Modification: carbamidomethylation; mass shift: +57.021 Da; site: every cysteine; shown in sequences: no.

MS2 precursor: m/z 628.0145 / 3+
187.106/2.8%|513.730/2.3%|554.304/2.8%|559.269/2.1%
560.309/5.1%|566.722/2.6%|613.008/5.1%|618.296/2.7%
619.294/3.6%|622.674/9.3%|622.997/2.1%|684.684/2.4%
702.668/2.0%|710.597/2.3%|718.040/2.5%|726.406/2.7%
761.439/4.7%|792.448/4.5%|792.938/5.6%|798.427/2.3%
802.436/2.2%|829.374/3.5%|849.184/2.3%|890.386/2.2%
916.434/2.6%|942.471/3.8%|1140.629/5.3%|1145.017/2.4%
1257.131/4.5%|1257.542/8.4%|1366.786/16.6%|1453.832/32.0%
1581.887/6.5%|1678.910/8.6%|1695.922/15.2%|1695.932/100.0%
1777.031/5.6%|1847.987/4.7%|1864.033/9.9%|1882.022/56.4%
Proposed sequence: SVNQSLLELHK[hydroxyisobutyryl]LATDK (35%); else SVNQSLLELHKLATDK[hydroxyisobutyryl] (5%)
Ions assigned (best match): b2 = 187.11, y6 = 761.44, b14-NH3 2+ = 802.44, y9 = 1140.63, y11 = 1366.79, y12 = 1453.83, y13 = 1581.89, y14-NH3 = 1678.91, y14 = 1695.93, parent = 1882.02

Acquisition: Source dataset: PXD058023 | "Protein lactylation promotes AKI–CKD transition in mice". This one is from Mus musculus. Digestion: trypsin. Instrument | timsTOF Pro. Fragments with a clear isotope pattern were recalculated as singly charged ions.